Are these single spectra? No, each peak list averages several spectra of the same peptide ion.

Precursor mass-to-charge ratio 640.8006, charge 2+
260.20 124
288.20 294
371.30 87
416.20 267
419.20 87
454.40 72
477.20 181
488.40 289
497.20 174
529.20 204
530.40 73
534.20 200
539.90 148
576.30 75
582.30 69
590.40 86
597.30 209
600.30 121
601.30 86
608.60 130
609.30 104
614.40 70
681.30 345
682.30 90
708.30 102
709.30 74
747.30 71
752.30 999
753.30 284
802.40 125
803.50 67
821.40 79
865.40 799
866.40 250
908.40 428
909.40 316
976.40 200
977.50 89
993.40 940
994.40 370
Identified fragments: 260.20 = a2, 288.20 = b2, 416.20 = b3, 419.20 = y4, 488.40 = y9-H2O^2, 497.20 = y9^2, 529.20 = b4, 534.20 = y5, 582.30 = b5-H2O, 590.40 = y10^2, 600.30 = b5, 681.30 = y6, 682.30 = y6+i, 747.30 = b6, 752.30 = y7, 753.30 = y7+i, 865.40 = y8, 866.40 = y8+i, 976.40 = y9-NH3, 977.50 = y9-NH3+i, 993.40 = y9, 994.40 = y9+i
Best candidate: TWQIAM(+15.99)DGSQK, 99%
Formula: C54H85N15O19S; Cleavages seen: 7 of 10; Order taken from the database: G8-K11

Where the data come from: The material is from Escherichia coli. Frag. method: CID. Expect fragment mass errors of up to 0.5 m/z.